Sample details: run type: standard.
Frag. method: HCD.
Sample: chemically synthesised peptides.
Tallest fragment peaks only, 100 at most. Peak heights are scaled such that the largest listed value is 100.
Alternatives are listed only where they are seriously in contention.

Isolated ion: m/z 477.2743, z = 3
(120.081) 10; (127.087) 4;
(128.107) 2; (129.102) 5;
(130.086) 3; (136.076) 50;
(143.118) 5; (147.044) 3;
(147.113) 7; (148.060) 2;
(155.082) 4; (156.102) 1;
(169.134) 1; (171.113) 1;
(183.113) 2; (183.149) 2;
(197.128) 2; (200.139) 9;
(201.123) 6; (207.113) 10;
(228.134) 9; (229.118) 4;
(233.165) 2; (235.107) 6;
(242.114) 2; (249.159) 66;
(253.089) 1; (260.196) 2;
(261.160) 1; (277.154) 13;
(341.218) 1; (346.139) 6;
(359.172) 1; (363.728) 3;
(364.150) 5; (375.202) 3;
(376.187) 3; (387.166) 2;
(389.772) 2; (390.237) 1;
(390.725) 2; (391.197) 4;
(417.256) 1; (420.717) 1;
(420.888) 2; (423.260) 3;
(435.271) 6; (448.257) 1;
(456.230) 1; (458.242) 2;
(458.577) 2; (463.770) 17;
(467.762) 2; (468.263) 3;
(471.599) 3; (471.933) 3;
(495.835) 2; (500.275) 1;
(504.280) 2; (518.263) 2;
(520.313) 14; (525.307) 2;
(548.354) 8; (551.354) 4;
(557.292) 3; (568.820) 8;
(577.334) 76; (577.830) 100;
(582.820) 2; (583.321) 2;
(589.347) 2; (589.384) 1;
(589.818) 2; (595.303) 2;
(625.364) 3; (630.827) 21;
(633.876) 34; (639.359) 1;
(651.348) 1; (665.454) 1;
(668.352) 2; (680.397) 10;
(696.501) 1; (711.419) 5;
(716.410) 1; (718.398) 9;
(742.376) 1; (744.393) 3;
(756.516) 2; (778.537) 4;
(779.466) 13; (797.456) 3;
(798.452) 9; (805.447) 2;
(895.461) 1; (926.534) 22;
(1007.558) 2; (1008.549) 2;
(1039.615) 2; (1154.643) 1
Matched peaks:
577.334 y9++
249.159 a2+
136.076 immonium Y
633.876 y10++
926.534 y7+
463.770 y7++
520.313 y8++
277.154 b2+
779.466 y6+
680.397 y5+
120.081 immonium F
228.134 int(IN)
200.139 int(IN-CO)
568.820 y9-NH3++
147.113 y1+
201.123 int(VE-CO)
129.102 y1-H2O+
229.118 int(VE)
551.354 y4+
391.197 b3+
375.202 int(NLF)
423.260 y3+
471.933 p-NH3+++ 13C
471.599 p-NH3+++
376.187 int(FVE)
625.364 y10-NH3++
130.086 y1-NH3+
1039.615 y8+
233.165 int(LF-CO)
504.280 b4+
260.196 y2+
1007.558 b8+
261.160 int(LF)
390.237 y6++
651.348 b5+
341.218 int(INL)
Putative peptide: YINLFVEKYLK [99%]
Formula: C71H108N14O17; Precursor mass error: -0.4 ppm; Explained intensity: 59%; Residues the ladder does not order: none